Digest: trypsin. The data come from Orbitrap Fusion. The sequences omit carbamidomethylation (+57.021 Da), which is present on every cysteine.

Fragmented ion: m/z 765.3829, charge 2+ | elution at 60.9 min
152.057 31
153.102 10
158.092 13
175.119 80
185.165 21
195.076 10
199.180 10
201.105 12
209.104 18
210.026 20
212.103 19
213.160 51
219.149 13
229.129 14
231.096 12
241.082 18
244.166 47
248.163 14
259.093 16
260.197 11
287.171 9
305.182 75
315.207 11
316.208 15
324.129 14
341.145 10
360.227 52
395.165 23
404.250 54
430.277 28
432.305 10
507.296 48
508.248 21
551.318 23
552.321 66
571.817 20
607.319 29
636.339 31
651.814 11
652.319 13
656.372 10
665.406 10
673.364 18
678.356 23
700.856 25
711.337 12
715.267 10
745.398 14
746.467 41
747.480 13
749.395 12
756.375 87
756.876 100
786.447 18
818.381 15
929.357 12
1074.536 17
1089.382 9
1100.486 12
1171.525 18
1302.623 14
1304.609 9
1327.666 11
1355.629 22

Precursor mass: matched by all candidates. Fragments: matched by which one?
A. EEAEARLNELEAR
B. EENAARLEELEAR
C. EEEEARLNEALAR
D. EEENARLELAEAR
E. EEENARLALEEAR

Result: C, EEEEARLNEALAR.

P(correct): 0.99
Fragment ions:
y1	175.119
y4	430.277
y6	673.364
y7	786.447
y9++	507.296
y10++	571.817
y11++	636.339
y12++	700.856
b2	259.093
b9	1100.486
b10	1171.525
y1-NH3	158.092
y2-NH3	229.129
b2-H2O	241.082
a2	231.096
p-H2O++	756.375
p-H2O++ isotope	756.876